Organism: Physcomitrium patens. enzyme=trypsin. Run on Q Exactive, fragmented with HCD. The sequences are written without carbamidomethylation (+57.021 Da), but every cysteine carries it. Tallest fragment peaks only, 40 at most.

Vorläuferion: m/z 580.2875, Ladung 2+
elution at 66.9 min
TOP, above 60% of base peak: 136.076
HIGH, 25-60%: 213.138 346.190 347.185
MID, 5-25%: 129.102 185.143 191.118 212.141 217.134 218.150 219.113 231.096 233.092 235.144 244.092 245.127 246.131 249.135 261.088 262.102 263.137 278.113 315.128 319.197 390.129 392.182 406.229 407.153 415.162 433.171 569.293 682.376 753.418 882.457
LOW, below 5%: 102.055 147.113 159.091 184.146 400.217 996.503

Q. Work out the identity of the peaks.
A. 147.11 -> y1, 218.15 -> y2, 319.20 -> y3, 406.23 -> y4, 569.29 -> y5, 682.38 -> y6, 753.42 -> y7, 882.46 -> y8, 996.50 -> y9, 278.11 -> b2, 407.15 -> b3, 129.10 -> y1-H2O, 261.09 -> b2-NH3, 390.13 -> b3-NH3, 244.09 -> internal NE, 315.13 -> internal NEA, 102.06 -> imm. E, 136.08 -> imm. Y

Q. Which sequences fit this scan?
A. YNEAIYSTAK (0.99)

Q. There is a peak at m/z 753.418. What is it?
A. m/z 753.418 is identified as y7, representing the last 7 residues (AIYSTAK), charge 1+.

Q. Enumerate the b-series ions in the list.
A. b2 and b3.

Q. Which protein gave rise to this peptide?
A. TPM domain-containing protein (LOC112284869, A0A2K1KAS2), residues 223 to 232.

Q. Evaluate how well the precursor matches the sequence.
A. Computed m/z 580.2851, giving +4.1 ppm error.